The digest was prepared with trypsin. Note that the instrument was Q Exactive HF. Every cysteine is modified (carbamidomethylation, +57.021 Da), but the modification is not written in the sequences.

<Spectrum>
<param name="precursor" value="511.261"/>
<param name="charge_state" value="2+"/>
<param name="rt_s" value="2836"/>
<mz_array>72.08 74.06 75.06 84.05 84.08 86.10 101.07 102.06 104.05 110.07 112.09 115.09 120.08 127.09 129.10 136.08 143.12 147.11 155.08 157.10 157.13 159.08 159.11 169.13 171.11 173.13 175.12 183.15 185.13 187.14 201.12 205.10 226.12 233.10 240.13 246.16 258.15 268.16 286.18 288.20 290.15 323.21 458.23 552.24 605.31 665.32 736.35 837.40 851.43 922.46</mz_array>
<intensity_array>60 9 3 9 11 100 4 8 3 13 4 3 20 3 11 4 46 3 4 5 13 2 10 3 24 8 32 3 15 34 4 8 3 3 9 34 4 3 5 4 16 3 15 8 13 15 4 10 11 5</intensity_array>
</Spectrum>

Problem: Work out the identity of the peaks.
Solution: y1 +R at 175.12, y2 +A at 246.16, y4 +PD at 458.23, y5 +F at 605.31, y6 +M at 736.35, y7 +T at 837.40, b2 +LA at 185.13, b3 +T at 286.18, b3-H2O at 268.16, a2 at 157.13, int TM-CO at 205.10, int TM at 233.10, immonium T at 74.06, immonium L/I at 86.10, immonium M at 104.05, immonium R-NH3 at 112.09, immonium F at 120.08

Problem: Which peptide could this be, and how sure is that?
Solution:
1. LATMFPDAR 99%

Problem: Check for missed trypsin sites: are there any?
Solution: No.

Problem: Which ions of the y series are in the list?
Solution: y1, y2, y4, y5, y6 and y7.